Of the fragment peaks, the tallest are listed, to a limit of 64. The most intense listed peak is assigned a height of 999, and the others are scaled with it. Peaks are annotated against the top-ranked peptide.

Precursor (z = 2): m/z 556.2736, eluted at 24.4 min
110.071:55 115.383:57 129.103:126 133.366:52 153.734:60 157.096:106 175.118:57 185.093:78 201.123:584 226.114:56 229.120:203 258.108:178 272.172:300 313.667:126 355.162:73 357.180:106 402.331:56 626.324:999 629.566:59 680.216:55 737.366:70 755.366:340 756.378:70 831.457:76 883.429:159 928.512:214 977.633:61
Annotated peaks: y1 +R 175.118; y2 +P 272.172; y5 +PQE 626.324; y5²⁺ 313.667; y6 +E 755.366; y7 +Q 883.429; b2 +DL 229.120; b3 +Q 357.180; y6-H2O 737.366; a2 201.123; int(QE) 258.108; int(QEP) 355.162
Match: DLQEPQEPR (99%)
Chemical formula: C46H74N14O18
Mass error: +1.9 ppm
Intensity explained: 73%
Backbone bonds with an ion: 5 of 8
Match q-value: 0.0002
Observed mass: 1110.533 Da

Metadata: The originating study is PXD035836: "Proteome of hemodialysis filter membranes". Sample source (organism): Homo sapiens. Conditions of this sample: material: hemodialysis membrane eluate; clinical group: end stage renal disease; treatment: hemodialysis; extract: chaotropic buffer elution; time: day 9; method: Orbitrap Exploris 480 with FAIMS. Proteins were proteolysed with trypsin. The data were collected using HCD fragmentation.